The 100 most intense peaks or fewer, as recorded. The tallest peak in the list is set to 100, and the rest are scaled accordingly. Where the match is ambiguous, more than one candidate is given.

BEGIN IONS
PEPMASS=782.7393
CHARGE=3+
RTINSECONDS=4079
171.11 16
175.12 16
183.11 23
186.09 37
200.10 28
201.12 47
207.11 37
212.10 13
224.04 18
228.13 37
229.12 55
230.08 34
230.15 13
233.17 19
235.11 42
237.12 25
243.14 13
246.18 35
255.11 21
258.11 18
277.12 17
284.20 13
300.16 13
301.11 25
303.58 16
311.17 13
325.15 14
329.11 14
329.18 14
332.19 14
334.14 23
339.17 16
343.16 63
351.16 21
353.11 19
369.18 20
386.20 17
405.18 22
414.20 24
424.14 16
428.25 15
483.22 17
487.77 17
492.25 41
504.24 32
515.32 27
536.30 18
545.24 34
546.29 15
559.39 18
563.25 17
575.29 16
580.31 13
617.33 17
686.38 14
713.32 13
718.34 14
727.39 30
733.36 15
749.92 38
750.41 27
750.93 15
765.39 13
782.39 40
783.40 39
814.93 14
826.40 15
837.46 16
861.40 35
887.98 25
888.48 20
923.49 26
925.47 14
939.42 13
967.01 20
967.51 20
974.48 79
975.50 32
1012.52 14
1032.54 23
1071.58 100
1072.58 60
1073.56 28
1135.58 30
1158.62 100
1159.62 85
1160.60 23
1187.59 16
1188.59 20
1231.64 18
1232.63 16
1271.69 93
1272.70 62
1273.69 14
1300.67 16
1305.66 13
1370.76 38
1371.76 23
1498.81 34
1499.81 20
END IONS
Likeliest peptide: LDNASAFQ(deam)GAVISPHYDSLLVK
Conf.: 98%
Modifications: deamidation on Q8
Molecular formula: C106H164N26O34
Precursor mass error: +2.4 ppm
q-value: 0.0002
Protein match: Pyruvate carboxylase, mitochondrial (PC, Q29RK2)
Species: Bos taurus
Neutral mass: 2345.196 Da
Annotation:
a2: 201.12
internal GAV: 228.13
b2: 229.12
y2: 246.18
internal Q(deam)GA: 258.11
internal AVI: 284.20
internal DNA: 301.11
b3-H2O: 325.15
internal FQ(deam)G: 334.14
b3: 343.16
a4: 386.20
internal AFQ(deam)G: 405.18
b4: 414.20
b5-H2O: 483.22
y8++: 487.77
y9++: 536.30
y5: 559.39
y14++: 749.92
y14++ 13C: 750.41
y7: 837.46
y16++: 887.98
y16++ 13C: 888.48
y17++: 923.49
y18++: 967.01
y18++ 13C: 967.51
y9: 1071.58
y9 13C: 1072.58
y10: 1158.62
y10 13C: 1159.62
a12: 1160.60
b12: 1188.59
y11: 1271.69
y11 13C: 1272.70
y11 13C2: 1273.69
y12: 1370.76
y12 13C: 1371.76
y14: 1498.81
y14 13C: 1499.81

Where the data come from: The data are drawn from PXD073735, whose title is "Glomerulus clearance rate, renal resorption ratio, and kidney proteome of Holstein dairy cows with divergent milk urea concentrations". The sample was sourced from Bos taurus. The sample: strain: German Holstein; material: kidney cortex and medulla; medium: total mixed ration, 15% crude protein. Peptides were produced with trypsin as the protease. The mass spectrometer used for acquisition was Q Exactive HF.